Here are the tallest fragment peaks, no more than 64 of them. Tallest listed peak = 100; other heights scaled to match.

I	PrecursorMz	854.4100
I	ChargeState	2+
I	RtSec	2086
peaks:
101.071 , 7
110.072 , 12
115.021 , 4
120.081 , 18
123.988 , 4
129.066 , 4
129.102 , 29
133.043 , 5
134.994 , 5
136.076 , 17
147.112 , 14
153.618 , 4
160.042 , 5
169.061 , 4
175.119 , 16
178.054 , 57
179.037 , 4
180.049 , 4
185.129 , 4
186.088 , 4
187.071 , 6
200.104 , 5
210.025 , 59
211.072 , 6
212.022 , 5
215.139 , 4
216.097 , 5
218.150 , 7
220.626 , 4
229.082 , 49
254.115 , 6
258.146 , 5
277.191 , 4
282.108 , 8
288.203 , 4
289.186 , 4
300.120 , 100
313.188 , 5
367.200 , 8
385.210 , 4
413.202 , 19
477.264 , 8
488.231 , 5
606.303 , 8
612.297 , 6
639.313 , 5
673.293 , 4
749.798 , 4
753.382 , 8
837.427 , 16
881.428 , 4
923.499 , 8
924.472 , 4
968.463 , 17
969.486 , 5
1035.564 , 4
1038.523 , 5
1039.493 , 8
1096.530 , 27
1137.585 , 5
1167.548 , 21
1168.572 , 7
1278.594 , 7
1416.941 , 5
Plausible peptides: {"(+42.01)-ADALQAGASQFETSAAK": "99%"}
Modified residues: acetylation on the N-terminus
Matched intensity: 57%
What each peak is: 101.071 (imm. Q), 120.081 (imm. F), 129.066 (AG internal), 129.102 (y1-H2O), 147.112 (y1), 185.129 (AL internal), 187.071 (DA internal), 200.104 (QA internal), 211.072 (b2-H2O), 216.097 (SQ internal), 218.150 (y2), 229.082 (b2), 282.108 (b3-H2O), 289.186 (y3), 300.120 (b3), 313.188 (ALQ internal), 385.210 (a4), 413.202 (b4), 477.264 (y5), 606.303 (y6), 612.297 (b6), 639.313 (y13-H2O++), 753.382 (y7), 881.428 (y8), 968.463 (y9), 1039.493 (y10), 1096.530 (y11), 1167.548 (y12), 1278.594 (y13-NH3)

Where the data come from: Organism(s): Homo sapiens. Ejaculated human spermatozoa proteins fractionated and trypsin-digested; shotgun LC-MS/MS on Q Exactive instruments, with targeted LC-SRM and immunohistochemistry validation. The sample: material: ejaculated spermatozoa. The digesting enzyme was trypsin. Peptides were fragmented with HCD.